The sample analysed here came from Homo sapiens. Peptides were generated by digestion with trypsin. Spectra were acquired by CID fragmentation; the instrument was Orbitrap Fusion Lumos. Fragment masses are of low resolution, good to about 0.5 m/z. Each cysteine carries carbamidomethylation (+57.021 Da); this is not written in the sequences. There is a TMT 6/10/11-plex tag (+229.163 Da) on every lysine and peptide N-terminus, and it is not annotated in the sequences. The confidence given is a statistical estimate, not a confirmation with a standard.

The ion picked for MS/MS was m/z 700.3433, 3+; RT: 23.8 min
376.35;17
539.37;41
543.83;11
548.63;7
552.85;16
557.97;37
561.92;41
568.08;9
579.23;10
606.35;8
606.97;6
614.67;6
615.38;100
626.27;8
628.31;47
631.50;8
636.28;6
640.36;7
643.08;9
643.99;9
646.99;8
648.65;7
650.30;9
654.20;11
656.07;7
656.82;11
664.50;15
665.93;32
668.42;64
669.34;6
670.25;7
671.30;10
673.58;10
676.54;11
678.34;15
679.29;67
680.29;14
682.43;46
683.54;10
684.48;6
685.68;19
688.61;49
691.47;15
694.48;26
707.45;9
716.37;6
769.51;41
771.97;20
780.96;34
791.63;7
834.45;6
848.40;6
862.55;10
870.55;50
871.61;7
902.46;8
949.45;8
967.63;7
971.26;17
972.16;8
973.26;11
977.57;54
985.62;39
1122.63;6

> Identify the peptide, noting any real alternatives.
SVTNCGEHDTTEYK (confident)

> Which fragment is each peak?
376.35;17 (y1+)
539.37;41 (y2+)
543.83;11 (?)
548.63;7 (?)
552.85;16 (y7-H2O++)
557.97;37 (b8++)
561.92;41 (y7++)
568.08;9 (?)
579.23;10 (?)
606.35;8 (b9-H2O++)
606.97;6 (?)
614.67;6 (?)
615.38;100 (b9++)
626.27;8 (y8++)
628.31;47 (?)
631.50;8 (b4+)
636.28;6 (?)
640.36;7 (?)
643.08;9 (?)
643.99;9 (?)
646.99;8 (?)
648.65;7 (?)
650.30;9 (?)
654.20;11 (?)
656.07;7 (?)
656.82;11 (b10-H2O++)
664.50;15 (?)
665.93;32 (b10++)
668.42;64 (y3+)
669.34;6 (y3+ M+1)
670.25;7 (?)
671.30;10 (?)
673.58;10 (?)
676.54;11 (?)
678.34;15 (?)
679.29;67 (?)
680.29;14 (?)
682.43;46 (?)
683.54;10 (?)
684.48;6 (?)
685.68;19 (?)
688.61;49 (?)
691.47;15 (?)
694.48;26 (precursor-H2O+++)
707.45;9 (b11-H2O++)
716.37;6 (b11++)
769.51;41 (y4+)
771.97;20 (b12-H2O++)
780.96;34 (b12++)
791.63;7 (?)
834.45;6 (?)
848.40;6 (b6+)
862.55;10 (b13++)
870.55;50 (y5+)
871.61;7 (y5+ M+1)
902.46;8 (?)
949.45;8 (?)
967.63;7 (y6-H2O+)
971.26;17 (?)
972.16;8 (?)
973.26;11 (?)
977.57;54 (b7+)
985.62;39 (y6+)
1122.63;6 (y7+)

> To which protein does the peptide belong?
Tyrosine-protein phosphatase non-receptor type 6 (PTPN6, P29350), residues 378 to 391.

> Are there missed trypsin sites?
No, none.